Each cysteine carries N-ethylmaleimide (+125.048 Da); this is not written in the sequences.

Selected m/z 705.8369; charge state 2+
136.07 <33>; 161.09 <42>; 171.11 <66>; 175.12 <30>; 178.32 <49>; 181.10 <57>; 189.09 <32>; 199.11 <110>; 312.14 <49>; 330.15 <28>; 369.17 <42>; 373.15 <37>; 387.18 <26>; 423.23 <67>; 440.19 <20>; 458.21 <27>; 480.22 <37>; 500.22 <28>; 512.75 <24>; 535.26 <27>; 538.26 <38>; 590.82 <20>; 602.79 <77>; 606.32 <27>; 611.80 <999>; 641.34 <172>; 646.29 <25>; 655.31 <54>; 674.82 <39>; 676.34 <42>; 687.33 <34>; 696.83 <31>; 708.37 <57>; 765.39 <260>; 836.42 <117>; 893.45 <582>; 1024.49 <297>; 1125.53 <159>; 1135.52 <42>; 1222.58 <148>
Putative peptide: TSPTMGAGGLDTFR
Match confidence: 0.99
Modifications: none
Share of listed intensity explained: 85%
Annotation: a2 161.09, GL internal 171.11, y1 175.12, PT-18 internal 181.10, b2 189.09, PT internal 199.11, PTM-18 internal 312.14, PTM internal 330.15, b4-18 369.17, b4 387.18, y3 423.23, b5-18 500.22, y10^2 512.75, y4 538.26, y12-18^2 602.79, y12^2 611.80, b7 646.29, y13^2 655.31, precursor-18^2 696.83, y6 708.37, y7 765.39, y8 836.42, y9 893.45, y10 1024.49, y11 1125.53, y12 1222.58

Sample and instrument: Species listed for the study: Yarrowia lipolytica and Rhodotorula toruloides. Sample details: strain: IFO0880; material: cells; method: label-free data-dependent acquisition, Orbitrap Fusion Lumos. The peptides come from proteins digested with trypsin. MS/MS fragmentation: HCD.